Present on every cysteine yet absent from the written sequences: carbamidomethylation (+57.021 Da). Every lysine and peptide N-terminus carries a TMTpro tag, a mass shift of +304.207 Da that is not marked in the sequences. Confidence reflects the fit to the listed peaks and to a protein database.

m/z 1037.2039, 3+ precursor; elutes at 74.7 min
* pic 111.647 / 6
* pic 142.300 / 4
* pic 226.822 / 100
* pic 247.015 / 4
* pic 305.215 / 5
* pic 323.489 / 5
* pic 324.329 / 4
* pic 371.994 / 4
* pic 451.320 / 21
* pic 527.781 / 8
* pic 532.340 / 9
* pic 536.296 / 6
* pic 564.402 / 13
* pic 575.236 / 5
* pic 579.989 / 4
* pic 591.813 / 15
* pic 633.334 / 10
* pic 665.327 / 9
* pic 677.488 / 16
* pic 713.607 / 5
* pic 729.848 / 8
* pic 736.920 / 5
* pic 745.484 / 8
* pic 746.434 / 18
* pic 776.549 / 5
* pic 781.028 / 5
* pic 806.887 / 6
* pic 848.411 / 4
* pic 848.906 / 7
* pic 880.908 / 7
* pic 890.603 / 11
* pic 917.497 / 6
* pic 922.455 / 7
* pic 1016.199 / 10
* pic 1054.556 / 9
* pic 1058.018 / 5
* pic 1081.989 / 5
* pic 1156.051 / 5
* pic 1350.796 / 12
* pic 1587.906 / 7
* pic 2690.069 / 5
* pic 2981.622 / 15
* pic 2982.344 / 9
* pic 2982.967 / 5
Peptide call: NIVDGNHQM[+15.9949]EPGM[+15.9949]PESFNVLLK
Estimated confidence: 99%
Competing matches: none
Modified residues: oxidation on M9 and oxidation on M13 | Chemical formula: C123[13C]14H219N31[15N]4O42S2 | Theoretical neutral mass: 3108.5869 Da | Precursor error: +0.9 ppm | Matched intensity: 40% | Measured neutral mass: 3108.590 Da
Peak assignments:
* pic 111.647 / 6 [n/a]
* pic 142.300 / 4 [n/a]
* pic 226.822 / 100 [n/a]
* pic 247.015 / 4 [n/a]
* pic 305.215 / 5 [intact tag]
* pic 323.489 / 5 [n/a]
* pic 324.329 / 4 [n/a]
* pic 371.994 / 4 [n/a]
* pic 451.320 / 21 [y_1]
* pic 527.781 / 8 [b_7^2]
* pic 532.340 / 9 [b_2]
* pic 536.296 / 6 [n/a]
* pic 564.402 / 13 [y_2]
* pic 575.236 / 5 [n/a]
* pic 579.989 / 4 [n/a]
* pic 591.813 / 15 [b_8^2]
* pic 633.334 / 10 [n/a]
* pic 665.327 / 9 [b_9^2]
* pic 677.488 / 16 [y_3]
* pic 713.607 / 5 [n/a]
* pic 729.848 / 8 [b_10^2]
* pic 736.920 / 5 [n/a]
* pic 745.484 / 8 [n/a]
* pic 746.434 / 18 [b_4]
* pic 776.549 / 5 [y_4]
* pic 781.028 / 5 [n/a]
* pic 806.887 / 6 [b_12^2]
* pic 848.411 / 4 [n/a]
* pic 848.906 / 7 [n/a]
* pic 880.908 / 7 [n/a]
* pic 890.603 / 11 [y_5]
* pic 917.497 / 6 [b_6]
* pic 922.455 / 7 [n/a]
* pic 1016.199 / 10 [n/a]
* pic 1054.556 / 9 [b_7]
* pic 1058.018 / 5 [n/a]
* pic 1081.989 / 5 [n/a]
* pic 1156.051 / 5 [n/a]
* pic 1350.796 / 12 [y_9]
* pic 1587.906 / 7 [y_12-CH4SO]
* pic 2690.069 / 5 [n/a]
* pic 2981.622 / 15 [n/a]
* pic 2982.344 / 9 [n/a]
* pic 2982.967 / 5 [n/a]

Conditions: Digestion was done with trypsin. Source instrument: Orbitrap Fusion Lumos.